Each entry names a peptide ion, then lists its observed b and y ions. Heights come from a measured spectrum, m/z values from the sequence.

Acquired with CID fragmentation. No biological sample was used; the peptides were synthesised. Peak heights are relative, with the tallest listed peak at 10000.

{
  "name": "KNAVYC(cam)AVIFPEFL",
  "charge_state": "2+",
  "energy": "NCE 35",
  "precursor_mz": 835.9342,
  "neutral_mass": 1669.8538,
  "productMz": [279.170, 413.251, 505.266, 576.314, 632.331, 652.334, 696.853, 736.345, 765.418, 770.387, 807.382, 864.487, 906.450, 935.524, 1019.534, 1095.554, 1166.603, 1258.618, 1392.698],
  "rel_int": [400, 200, 6001, 400, 200, 6602, 700, 300, 1200, 2300, 700, 300, 2400, 200, 7598, 400, 10000, 500, 600],
  "assignment": ["y2", "b4", "y4", "b5", "b11(2+)", "y5", "b12(2+)", "b6", "y6", "b13(2+)", "b7", "y7", "b8", "y8", "b9", "y9", "b10", "y10", "b12"]
}

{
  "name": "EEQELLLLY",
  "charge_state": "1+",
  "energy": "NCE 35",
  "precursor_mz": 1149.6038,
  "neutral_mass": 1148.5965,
  "productMz": [629.278, 742.362, 855.446, 968.530],
  "rel_int": [200, 1200, 4399, 10000],
  "assignment": ["b5", "b6", "b7", "b8"]
}

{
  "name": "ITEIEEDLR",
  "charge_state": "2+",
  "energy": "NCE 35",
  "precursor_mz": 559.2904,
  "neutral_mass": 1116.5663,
  "productMz": [175.119, 215.139, 288.203, 331.161, 344.182, 403.230, 452.225, 457.266, 502.748, 532.273, 586.308, 661.315, 715.351, 774.399, 830.378, 903.442, 943.462, 1004.490],
  "rel_int": [400, 2000, 4399, 200, 1700, 1100, 900, 1801, 1500, 2500, 900, 7402, 300, 5498, 2100, 10000, 400, 1801],
  "assignment": ["y1", "b2", "y2", "y5(2+)", "b3", "y3", "y7(2+)", "b4", "y8(2+)", "y4", "b5", "y5", "b6", "y6", "b7", "y7", "b8", "y8"]
}

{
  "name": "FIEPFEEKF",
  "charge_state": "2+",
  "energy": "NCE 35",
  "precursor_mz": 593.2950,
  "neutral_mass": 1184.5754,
  "productMz": [261.160, 276.637, 294.181, 350.171, 390.202, 398.697, 423.224, 463.219, 487.255, 510.755, 519.761, 552.266, 634.324, 699.335, 763.366, 796.388, 892.409, 925.430, 1020.504, 1038.514],
  "rel_int": [4199, 400, 700, 200, 3301, 200, 800, 600, 500, 1700, 1600, 500, 200, 300, 800, 10000, 1300, 7798, 1300, 200],
  "assignment": ["b2", "y4(2+)", "y2", "y5(2+)", "b3", "y6(2+)", "y3", "y7(2+)", "b4", "b8(2+)", "y8(2+)", "y4", "b5", "y5", "b6", "y6", "b7", "y7", "b8", "y8"]
}

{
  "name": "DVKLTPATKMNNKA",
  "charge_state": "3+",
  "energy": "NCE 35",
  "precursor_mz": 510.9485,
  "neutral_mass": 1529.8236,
  "productMz": [215.103, 218.150, 228.644, 327.695, 343.198, 353.189, 363.213, 403.713, 413.737, 446.236, 456.282, 477.785, 487.758, 538.282, 543.305, 557.329, 577.276, 594.824, 600.326, 657.348, 658.871, 705.371, 708.406, 721.395, 725.419, 806.419, 826.467, 974.509],
  "rel_int": [667, 222, 445, 445, 667, 445, 222, 445, 445, 667, 1111, 222, 10000, 2889, 445, 1556, 2444, 7113, 667, 1778, 5111, 445, 222, 2001, 667, 445, 445, 445],
  "assignment": ["b2", "y2", "b4(2+)", "b6(2+)", "b3", "y6(2+)", "b7(2+)", "y7(2+)", "b8(2+)", "y4", "b4", "b9(2+)", "y9(2+)", "y10(2+)", "b10(2+)", "b5", "y5", "y11(2+)", "b11(2+)", "b12(2+)", "y12(2+)", "y6", "y13(2+)", "b13(2+)", "b7", "y7", "b8", "y9"]
}

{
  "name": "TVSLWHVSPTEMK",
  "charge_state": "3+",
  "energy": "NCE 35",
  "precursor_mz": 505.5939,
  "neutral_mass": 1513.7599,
  "productMz": [201.123, 278.153, 557.771, 605.296, 614.313, 619.314, 657.829, 692.328],
  "rel_int": [600, 200, 1300, 200, 200, 100, 10000, 200],
  "assignment": ["b2", "y2", "y9(2+)", "y5", "y10(2+)", "b11(2+)", "y11(2+)", "y6"]
}

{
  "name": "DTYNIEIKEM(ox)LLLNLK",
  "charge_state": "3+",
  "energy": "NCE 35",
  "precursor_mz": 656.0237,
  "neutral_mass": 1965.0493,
  "productMz": [217.082, 244.166, 260.197, 357.250, 374.240, 380.145, 430.767, 487.324, 489.251, 494.188, 495.289, 553.772, 559.336, 600.408, 607.272, 615.878, 627.290, 680.399, 683.832, 713.492, 736.315, 736.941, 740.374, 793.963, 796.916, 849.399, 853.937, 860.527, 875.495, 910.479, 926.018, 989.570],
  "rel_int": [400, 300, 200, 300, 500, 200, 200, 1400, 200, 800, 500, 400, 3799, 1500, 2300, 2100, 700, 10000, 1000, 900, 600, 4500, 900, 6099, 800, 800, 600, 400, 6899, 700, 200, 200],
  "assignment": ["b2", "y4(2+)", "y2", "y6(2+)", "y3", "b3", "y7(2+)", "y4", "b8(2+)", "b4", "y8(2+)", "b9(2+)", "y9(2+)", "y5", "b5", "y10(2+)", "b10(2+)", "y11(2+)", "b11(2+)", "y6", "b6", "y12(2+)", "b12(2+)", "y13(2+)", "b13(2+)", "b7", "b14(2+)", "y7", "y14(2+)", "b15(2+)", "y15(2+)", "y8"]
}

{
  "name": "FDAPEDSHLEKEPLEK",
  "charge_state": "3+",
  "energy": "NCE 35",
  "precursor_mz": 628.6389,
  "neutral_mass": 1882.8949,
  "productMz": [263.103, 334.140, 486.292, 605.327, 662.841, 675.262, 699.812, 727.362, 775.888, 811.407, 869.402],
  "rel_int": [2300, 1000, 300, 800, 400, 100, 100, 1100, 10000, 7202, 1600],
  "assignment": ["b2", "b3", "y4", "y10(2+)", "y11(2+)", "b6", "b12(2+)", "y12(2+)", "y13(2+)", "y14(2+)", "b15(2+)"]
}

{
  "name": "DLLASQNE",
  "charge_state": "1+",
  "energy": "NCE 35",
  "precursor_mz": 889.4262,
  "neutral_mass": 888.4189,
  "productMz": [262.103, 342.202, 390.162, 413.239, 477.194, 500.271, 548.231, 628.330, 661.315, 742.373, 774.399],
  "rel_int": [700, 1400, 1899, 2500, 7202, 2100, 5298, 7598, 7700, 10000, 500],
  "assignment": ["y2", "b3", "y3", "b4", "y4", "b5", "y5", "b6", "y6", "b7", "y7"]
}

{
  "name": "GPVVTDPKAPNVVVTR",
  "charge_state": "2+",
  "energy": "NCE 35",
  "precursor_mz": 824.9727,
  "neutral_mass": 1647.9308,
  "productMz": [254.150, 353.218, 454.266, 474.303, 540.830, 569.293, 648.867, 698.401, 747.936, 784.468, 794.441, 796.462, 855.505, 865.478, 983.600, 1080.652, 1195.679, 1274.710, 1296.727, 1395.795],
  "rel_int": [300, 300, 100, 100, 1400, 1300, 300, 900, 200, 2100, 100, 100, 1200, 500, 300, 10000, 900, 200, 900, 100],
  "assignment": ["b3", "b4", "b5", "y4", "y10(2+)", "b6", "y12(2+)", "y13(2+)", "y14(2+)", "y7", "b8", "y15(2+)", "y8", "b9", "y9", "y10", "y11", "b13", "y12", "y13"]
}